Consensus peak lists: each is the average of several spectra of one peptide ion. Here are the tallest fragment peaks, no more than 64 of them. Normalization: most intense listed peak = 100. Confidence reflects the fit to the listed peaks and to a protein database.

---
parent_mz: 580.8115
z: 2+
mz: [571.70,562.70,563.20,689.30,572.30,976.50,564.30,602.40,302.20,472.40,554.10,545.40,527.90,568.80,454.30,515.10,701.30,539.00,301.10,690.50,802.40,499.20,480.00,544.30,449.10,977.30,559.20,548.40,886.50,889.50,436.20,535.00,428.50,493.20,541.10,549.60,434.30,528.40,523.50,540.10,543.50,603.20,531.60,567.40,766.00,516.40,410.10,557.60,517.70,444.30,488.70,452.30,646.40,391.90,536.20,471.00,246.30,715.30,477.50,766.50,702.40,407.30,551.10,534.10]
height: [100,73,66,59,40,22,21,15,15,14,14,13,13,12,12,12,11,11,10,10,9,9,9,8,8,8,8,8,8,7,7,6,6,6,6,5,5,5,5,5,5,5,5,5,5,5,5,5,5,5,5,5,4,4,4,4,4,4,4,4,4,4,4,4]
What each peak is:
a5: 444.30
b5-H2O: 454.30
b5: 472.40
y5: 515.10
b6: 559.20
precursor-H2O++: 571.70
y6: 602.40
b7: 646.40
y7: 689.30
b8-H2O: 715.30
y8: 802.40
y10: 976.50
Peptide call: LASSISSSPSPK
Certainty: very high, 99%
Mods: none; Molecular formula: C49H85N13O19; Share of listed intensity explained: 33%; Protein: Tip elongation protein 1 (tip1, P79065); Residues: 75-86; Species: Schizosaccharomyces pombe; Order taken from the database: L1-A2, S8-K12

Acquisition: organism=Schizosaccharomyces pombe. Fragmentation = CID. MS2 resolution: low (0.5 m/z tolerance).